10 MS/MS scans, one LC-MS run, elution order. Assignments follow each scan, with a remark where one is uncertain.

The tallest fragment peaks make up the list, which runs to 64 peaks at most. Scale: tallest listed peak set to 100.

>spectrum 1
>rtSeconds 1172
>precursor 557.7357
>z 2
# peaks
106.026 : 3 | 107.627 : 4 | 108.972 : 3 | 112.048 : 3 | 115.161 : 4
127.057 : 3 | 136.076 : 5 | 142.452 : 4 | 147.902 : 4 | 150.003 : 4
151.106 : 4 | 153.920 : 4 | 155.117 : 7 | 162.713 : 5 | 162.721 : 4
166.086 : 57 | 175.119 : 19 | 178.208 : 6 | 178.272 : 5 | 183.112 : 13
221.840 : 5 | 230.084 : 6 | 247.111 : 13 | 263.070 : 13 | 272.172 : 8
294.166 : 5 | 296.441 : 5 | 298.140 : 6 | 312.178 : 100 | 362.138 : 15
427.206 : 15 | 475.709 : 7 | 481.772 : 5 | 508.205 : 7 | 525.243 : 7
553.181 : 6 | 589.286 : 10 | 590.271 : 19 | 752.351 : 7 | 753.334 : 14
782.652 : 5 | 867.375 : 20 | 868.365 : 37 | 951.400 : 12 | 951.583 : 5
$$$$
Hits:
* VM[Oxidation]DYYN[Deamidated]HR (firm, 99%)
Protein's organism: Flavobacterium johnsoniae
Fragment annotation: {"312.178": "y2", "868.365": "y6", "175.119": "y1", "590.271": "y4", "362.138": "b3", "427.206": "y3", "753.334": "y5", "247.111": "b2", "263.070": "internal M[Oxidation]D", "183.112": "b2-CH4SO", "951.400": "y7-CH4SO", "508.205": "y7^2", "298.140": "b3-CH4SO", "294.166": "y2-H2O", "136.076": "imm. Y"}

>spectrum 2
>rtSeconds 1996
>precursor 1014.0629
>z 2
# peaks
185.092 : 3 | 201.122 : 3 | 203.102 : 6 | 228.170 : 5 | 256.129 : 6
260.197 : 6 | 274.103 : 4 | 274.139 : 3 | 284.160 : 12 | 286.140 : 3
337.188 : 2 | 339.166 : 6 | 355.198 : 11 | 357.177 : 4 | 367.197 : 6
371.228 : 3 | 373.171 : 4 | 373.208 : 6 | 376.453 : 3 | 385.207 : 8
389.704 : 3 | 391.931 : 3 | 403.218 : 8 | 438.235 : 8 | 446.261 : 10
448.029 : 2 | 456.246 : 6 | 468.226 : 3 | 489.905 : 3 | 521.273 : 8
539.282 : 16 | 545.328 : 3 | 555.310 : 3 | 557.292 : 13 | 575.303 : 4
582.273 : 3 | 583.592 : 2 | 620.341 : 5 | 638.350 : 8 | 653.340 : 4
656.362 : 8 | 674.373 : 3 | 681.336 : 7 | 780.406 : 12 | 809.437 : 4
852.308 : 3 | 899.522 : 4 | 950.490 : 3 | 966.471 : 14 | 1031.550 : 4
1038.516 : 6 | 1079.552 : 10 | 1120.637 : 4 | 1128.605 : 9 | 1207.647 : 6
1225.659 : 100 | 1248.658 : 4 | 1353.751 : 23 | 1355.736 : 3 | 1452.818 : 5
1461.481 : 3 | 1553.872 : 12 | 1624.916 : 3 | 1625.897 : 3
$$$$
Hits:
* TTVTATVKPPC[Propionamide]VNVVGEIK (fair, 70%)
Fragment annotation: {"1225.659": "y11", "1353.751": "y12", "557.292": "b6-H2O", "1553.872": "y14", "284.160": "b3-H2O", "446.261": "y4", "1128.605": "y10", "656.362": "b7-H2O", "403.218": "b4", "385.207": "b4-H2O", "681.336": "internal PPC[Propionamide]VNV", "260.197": "y2", "203.102": "b2", "373.208": "internal TVTA", "456.246": "b5-H2O", "256.129": "internal TAT-H2O", "1207.647": "y11-H2O", "1452.818": "y13", "228.170": "internal VK", "575.303": "b6", "1031.550": "y9", "899.522": "b9", "274.139": "internal TAT", "1624.916": "y15", "545.328": "y5", "468.226": "internal PPC[Propionamide]V", "674.373": "b7", "185.092": "b2-H2O", "201.122": "internal TV", "286.140": "internal VGE", "582.273": "internal PPC[Propionamide]VN", "371.228": "y3-H2O"}

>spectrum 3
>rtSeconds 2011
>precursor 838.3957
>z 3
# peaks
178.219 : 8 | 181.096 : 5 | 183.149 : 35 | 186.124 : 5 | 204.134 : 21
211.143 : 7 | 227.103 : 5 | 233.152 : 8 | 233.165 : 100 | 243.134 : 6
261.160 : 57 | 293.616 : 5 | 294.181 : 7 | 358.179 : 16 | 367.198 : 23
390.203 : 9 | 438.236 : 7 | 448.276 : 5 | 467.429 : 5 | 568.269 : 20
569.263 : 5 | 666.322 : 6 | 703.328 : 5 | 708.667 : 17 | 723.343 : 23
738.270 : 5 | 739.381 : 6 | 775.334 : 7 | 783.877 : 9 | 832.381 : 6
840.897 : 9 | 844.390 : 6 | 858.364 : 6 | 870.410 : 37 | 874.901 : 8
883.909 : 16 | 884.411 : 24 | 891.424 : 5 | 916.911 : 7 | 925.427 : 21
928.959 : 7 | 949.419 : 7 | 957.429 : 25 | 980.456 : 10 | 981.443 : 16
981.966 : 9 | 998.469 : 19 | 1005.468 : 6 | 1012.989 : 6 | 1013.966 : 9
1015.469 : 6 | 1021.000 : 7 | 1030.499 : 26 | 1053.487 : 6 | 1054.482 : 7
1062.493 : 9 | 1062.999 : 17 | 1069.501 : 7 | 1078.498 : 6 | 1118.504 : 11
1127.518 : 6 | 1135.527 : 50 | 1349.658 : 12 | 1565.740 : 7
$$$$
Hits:
* FLEPIM[Oxidation]SNSETIHQFGNNAYGK (firm, 99%)
Protein's organism: Flavobacterium johnsoniae
Fragment annotation: {"233.165": "a2", "261.160": "b2", "1135.527": "y10", "870.410": "y8", "183.149": "internal PI-CO", "1030.499": "y19-CH4SO^2", "957.429": "y17^2", "884.411": "y16^2+i", "367.198": "y3", "723.343": "y7", "925.427": "y17-CH4SO^2", "204.134": "y2", "568.269": "y10^2", "998.469": "y9", "708.667": "y19^3", "1062.999": "y19^2+i", "883.909": "y16^2", "358.179": "internal PIM[Oxidation]", "1349.658": "y12", "1118.504": "y10-NH3", "1062.493": "y19^2", "981.966": "y18-CH4SO^2", "390.203": "b3", "1013.966": "y18^2", "874.901": "y16-H2O^2", "211.143": "internal PI", "1565.740": "y14", "438.236": "y4", "1053.487": "y19-H2O^2", "666.322": "y6", "243.134": "internal LE", "186.124": "y2-H2O", "227.103": "internal EP"}

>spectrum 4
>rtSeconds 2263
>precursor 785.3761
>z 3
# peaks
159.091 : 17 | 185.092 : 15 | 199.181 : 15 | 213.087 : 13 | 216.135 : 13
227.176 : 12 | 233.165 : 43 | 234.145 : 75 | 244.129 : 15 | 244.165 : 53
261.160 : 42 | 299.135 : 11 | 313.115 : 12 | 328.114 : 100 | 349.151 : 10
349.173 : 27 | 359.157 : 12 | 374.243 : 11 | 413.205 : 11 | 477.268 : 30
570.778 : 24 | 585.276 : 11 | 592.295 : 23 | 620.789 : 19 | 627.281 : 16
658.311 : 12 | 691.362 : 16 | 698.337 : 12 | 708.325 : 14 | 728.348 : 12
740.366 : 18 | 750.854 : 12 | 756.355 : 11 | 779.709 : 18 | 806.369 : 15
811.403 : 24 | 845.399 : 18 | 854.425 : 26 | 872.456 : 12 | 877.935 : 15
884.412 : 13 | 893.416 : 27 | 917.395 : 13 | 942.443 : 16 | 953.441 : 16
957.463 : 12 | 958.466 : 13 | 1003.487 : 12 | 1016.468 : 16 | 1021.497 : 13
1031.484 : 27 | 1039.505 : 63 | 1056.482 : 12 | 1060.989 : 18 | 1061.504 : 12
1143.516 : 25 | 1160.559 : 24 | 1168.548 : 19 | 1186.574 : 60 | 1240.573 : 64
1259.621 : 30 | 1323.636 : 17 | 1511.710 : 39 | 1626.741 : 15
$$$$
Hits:
* [Delta:H(2)C(2)]-EGDLKEFWHFGQYVDKDSK (good, 85%)
Protein's organism: Flavobacterium johnsoniae
Fragment annotation: {"328.114": "b3", "234.145": "y2", "1039.505": "y9", "1186.574": "y10", "477.268": "y4", "893.416": "y14^2", "349.173": "y3", "1031.484": "b8", "854.425": "y7", "592.295": "y5", "1168.548": "b9", "845.399": "b7", "1060.989": "b17^2", "159.091": "imm. W", "1323.636": "y11", "691.362": "y6", "244.129": "internal DK", "185.092": "a2", "213.087": "b2", "216.135": "y2-H2O", "1021.497": "y9-H2O", "884.412": "y14-H2O^2", "957.463": "y15^2", "359.157": "internal DKD", "698.337": "b6", "658.311": "b10^2", "1003.487": "b16^2", "750.854": "b12^2", "585.276": "y10-NH3^2", "349.151": "internal GQY"}

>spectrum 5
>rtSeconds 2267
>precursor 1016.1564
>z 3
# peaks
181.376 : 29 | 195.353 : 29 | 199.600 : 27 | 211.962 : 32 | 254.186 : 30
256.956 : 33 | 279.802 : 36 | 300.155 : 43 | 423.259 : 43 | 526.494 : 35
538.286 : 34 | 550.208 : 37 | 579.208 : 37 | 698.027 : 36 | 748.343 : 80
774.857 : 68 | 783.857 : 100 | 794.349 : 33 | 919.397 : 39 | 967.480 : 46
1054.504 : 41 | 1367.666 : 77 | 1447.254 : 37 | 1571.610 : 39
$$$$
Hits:
* EGLVLTNHHC[Carbamidomethyl]GYNAIAELSTAEQN[Deamidated]YLK (good, 90%)
Protein's organism: Flavobacterium johnsoniae
Fragment annotation: {"783.857": "b14^2", "748.343": "b13^2", "1367.666": "y12", "774.857": "b14-H2O^2", "967.480": "y8", "423.259": "y3", "300.155": "b3", "1054.504": "y9", "538.286": "y4"}

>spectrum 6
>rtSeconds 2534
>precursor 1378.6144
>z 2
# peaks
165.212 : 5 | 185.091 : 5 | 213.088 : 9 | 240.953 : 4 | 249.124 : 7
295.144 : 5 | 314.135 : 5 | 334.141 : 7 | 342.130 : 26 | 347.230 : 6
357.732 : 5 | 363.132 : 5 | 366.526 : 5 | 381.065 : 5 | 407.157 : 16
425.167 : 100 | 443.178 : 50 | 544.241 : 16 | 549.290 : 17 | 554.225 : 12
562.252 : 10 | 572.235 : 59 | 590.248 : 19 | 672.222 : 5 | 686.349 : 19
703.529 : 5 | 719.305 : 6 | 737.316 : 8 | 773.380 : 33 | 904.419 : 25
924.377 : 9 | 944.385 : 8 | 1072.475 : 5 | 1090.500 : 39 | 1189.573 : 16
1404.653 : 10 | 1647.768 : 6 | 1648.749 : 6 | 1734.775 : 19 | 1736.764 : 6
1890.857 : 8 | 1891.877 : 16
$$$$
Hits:
* [Delta:H(2)C(2)]-EGETFFEGVSENSQVWMSHSDSIK (good, 90%)
Protein's organism: Flavobacterium johnsoniae
Fragment annotation: {"425.167": "b4-H2O", "572.235": "b5-H2O", "443.178": "b4", "1090.500": "y9", "773.380": "y7", "342.130": "b3", "904.419": "y8", "590.248": "b5", "686.349": "y6", "1734.775": "y15", "549.290": "y5", "1189.573": "y10", "1404.653": "y12", "562.252": "a5", "213.088": "b2", "1890.857": "y17", "737.316": "b6", "334.141": "internal FEG", "249.124": "internal TF", "347.230": "y3", "719.305": "b6-H2O", "314.135": "a3", "185.091": "a2", "295.144": "internal FF"}

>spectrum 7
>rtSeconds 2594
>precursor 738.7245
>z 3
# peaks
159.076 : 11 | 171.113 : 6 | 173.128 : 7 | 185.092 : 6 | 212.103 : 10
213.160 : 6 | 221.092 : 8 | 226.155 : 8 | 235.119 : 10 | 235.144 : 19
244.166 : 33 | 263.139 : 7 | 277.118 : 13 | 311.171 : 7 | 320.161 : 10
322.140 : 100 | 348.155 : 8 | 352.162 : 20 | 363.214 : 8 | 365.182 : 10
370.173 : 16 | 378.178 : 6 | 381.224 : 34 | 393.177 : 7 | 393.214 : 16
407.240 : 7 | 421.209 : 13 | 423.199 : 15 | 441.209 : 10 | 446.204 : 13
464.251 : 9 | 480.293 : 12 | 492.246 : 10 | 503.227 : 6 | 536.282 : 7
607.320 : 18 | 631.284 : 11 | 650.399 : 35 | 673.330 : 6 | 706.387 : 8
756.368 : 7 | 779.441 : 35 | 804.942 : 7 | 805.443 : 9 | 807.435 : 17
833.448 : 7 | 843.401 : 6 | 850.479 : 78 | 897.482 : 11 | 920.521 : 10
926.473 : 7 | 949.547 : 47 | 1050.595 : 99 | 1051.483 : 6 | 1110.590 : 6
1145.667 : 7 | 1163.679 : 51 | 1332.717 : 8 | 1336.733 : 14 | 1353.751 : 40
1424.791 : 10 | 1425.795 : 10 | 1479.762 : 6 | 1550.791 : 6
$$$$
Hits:
* TGYVAGGPSAW[Trp->Kynurenin]LTVAEGIVHPK (good, 90%)
Protein's organism: Flavobacterium johnsoniae
Fragment annotation: {"322.140": "b3", "1050.595": "y10", "850.479": "y8", "1163.679": "y11", "949.547": "y9", "1353.751": "y12", "779.441": "y7", "650.399": "y6", "381.224": "y3", "244.166": "y2", "235.144": "internal YV-CO", "393.214": "a4", "1336.733": "y12-NH3", "421.209": "b4", "446.204": "internal PSAW[Trp->Kynurenin]", "480.293": "y4", "897.482": "y18^2", "159.076": "b2", "320.161": "internal GYV", "492.246": "b5", "1425.795": "y13+i", "1424.791": "y13", "212.103": "internal GGP", "235.119": "internal HP", "805.443": "y15^2+i", "464.251": "a5", "221.092": "internal GY", "226.155": "y2-H2O", "363.214": "y3-H2O", "833.448": "y16^2", "407.240": "internal GIVH", "1145.667": "y11-H2O", "804.942": "y15^2", "263.139": "internal YV", "185.092": "internal PS", "1051.483": "b11", "171.113": "internal VA", "843.401": "b10-H2O", "213.160": "internal IV"}

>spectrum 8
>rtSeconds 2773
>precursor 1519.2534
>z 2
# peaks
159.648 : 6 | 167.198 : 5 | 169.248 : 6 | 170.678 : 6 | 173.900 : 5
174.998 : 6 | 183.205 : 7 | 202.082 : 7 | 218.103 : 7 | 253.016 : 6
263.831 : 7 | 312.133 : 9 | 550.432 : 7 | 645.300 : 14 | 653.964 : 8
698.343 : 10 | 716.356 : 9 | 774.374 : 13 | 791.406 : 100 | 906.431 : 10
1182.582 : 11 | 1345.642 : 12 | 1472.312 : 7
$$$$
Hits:
* NVNSSITIFTTNTANIYYLDPGNYNVK via the M+1 peak (tentative, 60%)
Fragment annotation: {"791.406": "y7", "645.300": "internal PGNYNV", "774.374": "y7-NH3", "1345.642": "y11", "1182.582": "y10", "906.431": "y8", "698.343": "b7-H2O", "716.356": "b7", "202.082": "internal NS"}

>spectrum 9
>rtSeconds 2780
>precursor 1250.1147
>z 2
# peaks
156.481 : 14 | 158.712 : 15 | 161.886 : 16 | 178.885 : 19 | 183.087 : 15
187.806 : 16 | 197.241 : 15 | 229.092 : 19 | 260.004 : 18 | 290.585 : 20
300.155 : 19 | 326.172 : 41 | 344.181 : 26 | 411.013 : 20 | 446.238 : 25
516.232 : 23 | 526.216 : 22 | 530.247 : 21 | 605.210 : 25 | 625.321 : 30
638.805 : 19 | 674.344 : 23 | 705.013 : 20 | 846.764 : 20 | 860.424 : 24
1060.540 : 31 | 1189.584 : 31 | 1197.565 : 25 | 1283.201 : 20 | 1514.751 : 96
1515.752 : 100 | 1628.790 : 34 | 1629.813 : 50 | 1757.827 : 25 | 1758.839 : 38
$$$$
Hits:
* ITEIDAVENPVEESLWVEAAER (good, 90%)
Protein's organism: Flavobacterium johnsoniae
Cleavage: one end was not made by the enzyme
Fragment annotation: {"1515.752": "y13+i", "1514.751": "y13", "326.172": "b3-H2O", "1758.839": "y15+i", "1628.790": "y14", "1060.540": "y9", "1189.584": "y10", "625.321": "b6-H2O", "344.181": "b3", "1757.827": "y15", "446.238": "y4", "860.424": "y7", "674.344": "y6", "300.155": "internal IDA"}

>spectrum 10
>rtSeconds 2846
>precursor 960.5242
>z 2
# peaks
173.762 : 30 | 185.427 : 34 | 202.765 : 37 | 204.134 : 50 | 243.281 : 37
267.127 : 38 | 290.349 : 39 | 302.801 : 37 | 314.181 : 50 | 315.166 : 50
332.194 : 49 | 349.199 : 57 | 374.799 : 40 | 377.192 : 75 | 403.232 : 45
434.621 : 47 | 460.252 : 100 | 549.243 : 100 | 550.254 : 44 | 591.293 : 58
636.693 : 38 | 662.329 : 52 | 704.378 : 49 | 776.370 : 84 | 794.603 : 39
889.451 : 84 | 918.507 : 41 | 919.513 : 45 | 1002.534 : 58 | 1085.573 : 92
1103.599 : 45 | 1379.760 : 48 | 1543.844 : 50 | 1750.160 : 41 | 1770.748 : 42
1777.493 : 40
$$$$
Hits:
* [Delta:H(2)C(2)]-AAAHGDINLITLLMGAQGK (fair, 75%)
Fragment annotation: {"549.243": "b6", "460.252": "y5", "1085.573": "b11-H2O", "889.451": "b9", "776.370": "b8", "377.192": "b4", "591.293": "y6", "1002.534": "b10", "349.199": "a4", "662.329": "b7", "204.134": "y2", "314.181": "y3-H2O", "315.166": "y3-NH3", "1543.844": "y15", "704.378": "y7", "332.194": "y3", "919.513": "y9+i", "1103.599": "b11", "403.232": "y4", "918.507": "y9"}

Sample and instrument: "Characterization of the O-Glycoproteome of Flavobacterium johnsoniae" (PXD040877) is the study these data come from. This one is from Flavobacterium johnsoniae UW101. Sample details: strain: UW101; extract: SDS-PAGE gel bands, trypsin digest. Cleavage enzyme: trypsin. MS instrument: Orbitrap Fusion Lumos.